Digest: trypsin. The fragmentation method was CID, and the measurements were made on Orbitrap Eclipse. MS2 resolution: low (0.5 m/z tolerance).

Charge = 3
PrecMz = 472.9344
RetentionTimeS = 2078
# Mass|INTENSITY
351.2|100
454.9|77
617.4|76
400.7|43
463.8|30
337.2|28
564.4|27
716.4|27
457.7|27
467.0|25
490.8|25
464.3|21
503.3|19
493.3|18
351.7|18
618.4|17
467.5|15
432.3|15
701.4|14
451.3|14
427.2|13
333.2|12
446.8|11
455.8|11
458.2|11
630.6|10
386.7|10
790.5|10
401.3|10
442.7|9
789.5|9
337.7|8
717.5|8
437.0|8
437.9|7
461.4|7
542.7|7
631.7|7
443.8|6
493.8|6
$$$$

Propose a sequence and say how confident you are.
[TMTpro]-TTGHVNAVTGR
Conf.: 99%

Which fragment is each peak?
333.2 -> y3+; 351.2 -> b4++; 400.7 -> b5++; 427.2 -> y8++; 432.3 -> y4+; 457.7 -> b6++; 467.0 -> prec-H2O+++; 493.3 -> b7++; 503.3 -> y5+; 542.7 -> b8++; 564.4 -> b3+; 617.4 -> y6+; 618.4 -> y6+ M+1; 701.4 -> b4+; 716.4 -> y7+; 717.5 -> y7+ M+1

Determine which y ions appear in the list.
y3, y4, y5, y6, y7 and y8.

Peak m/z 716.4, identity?
m/z 716.4 is due to y7+, that is, the last 7 residues (VNAVTGR), charge 1+.

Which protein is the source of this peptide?
Small ribosomal subunit biogenesis GTPase RsgA (rsgA, A0A291QFY2), residues 230 to 240.

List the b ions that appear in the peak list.
b3, b4, b5, b6, b7 and b8.